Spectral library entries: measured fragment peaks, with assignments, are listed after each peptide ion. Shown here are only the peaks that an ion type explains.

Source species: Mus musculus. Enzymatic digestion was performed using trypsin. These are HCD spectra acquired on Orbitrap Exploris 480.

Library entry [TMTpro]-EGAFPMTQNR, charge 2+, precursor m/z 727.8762
120.081 17 Imm-F
158.093 14 y1-NH3
175.120 70 y1
272.137 15 y2-NH3
289.163 16 y2
305.216 22 whole tag
312.139 13 internal-PMT-H2O
330.150 15 internal-PMT
406.265 14 a1
434.259 38 b1
458.209 10 internal-PMTQ
491.281 20 b2
518.271 11 y4
534.324 20 a3
562.319 47 b3
572.252 13 internal-PMTQN
681.394 26 a4
709.388 100 b4
746.365 60 y6
876.411 10 y7-NH3
893.435 16 y7
937.483 15 b6
964.470 8 y8
1004.466 9 y9-NH3
1021.495 91 y9
Match probability: 99%

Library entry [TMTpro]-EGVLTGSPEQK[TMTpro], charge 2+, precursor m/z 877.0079
305.216 27 whole tag
355.163 6 internal-PEQ
406.265 9 a1
434.260 41 b1
451.323 43 y1
491.281 36 b2
562.356 39 a3
579.382 26 y2
590.351 66 b3
675.440 6 a4
703.436 49 b4
708.425 5 y3
786.473 6 b5-H2O
804.483 22 b5
805.480 100 y4
843.495 5 b6-H2O
861.507 19 b6
868.003 12 prec-H2O++
892.513 16 y5
920.541 14 a7
930.528 12 b7-H2O
948.538 39 b7
949.536 55 y6
1050.582 33 y7
1146.641 4 y8-NH3
1163.668 22 y8
1174.638 12 b9
1302.693 11 b10
1319.758 14 y10
Match probability: 99%

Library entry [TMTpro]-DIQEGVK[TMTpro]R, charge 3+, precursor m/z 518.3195
158.093 11 y1-NH3
175.120 100 y1
305.216 18 whole tag
382.262 26 y4++
420.244 81 b1
533.330 31 b2
567.356 43 y7++
590.398 17 y2-NH3
661.388 24 b3
746.490 12 y4-NH3
790.433 16 b4
847.454 19 b5
Match probability: 99%

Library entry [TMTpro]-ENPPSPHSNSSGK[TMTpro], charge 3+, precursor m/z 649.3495
207.125 18 internal-PH-CO
235.120 24 internal-PH
264.136 11 internal-PPS-H2O
282.147 4 internal-PPS
305.216 13 whole tag
322.152 4 internal-SPH
434.259 20 b1
451.323 25 y1
501.771 6 y7-H2O++
508.345 12 y2
520.307 5 a2
532.281 16 b7++
548.304 100 b2
559.304 11 y8++
566.792 4 b8-H2O++
595.376 17 y3
617.361 4 a3
645.357 11 b3
682.410 17 y4
699.873 13 y11++
796.455 15 y5
801.448 14 a5
811.432 12 b5-H2O
829.443 41 b5
865.476 6 y6-H2O
866.462 5 y6-NH3
883.487 32 y6
1020.544 12 y7
1117.596 6 y8
Match probability: 99%

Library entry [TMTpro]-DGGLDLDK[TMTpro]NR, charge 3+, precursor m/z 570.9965
158.093 18 y1-NH3
175.120 73 y1
305.216 70 whole tag
361.238 81 y3++
420.244 43 b1
475.295 87 y5++
534.289 41 b3
646.372 66 y9++
704.435 15 y3-NH3
762.401 100 b5
949.581 15 y5
990.512 36 b7
Match probability: 99%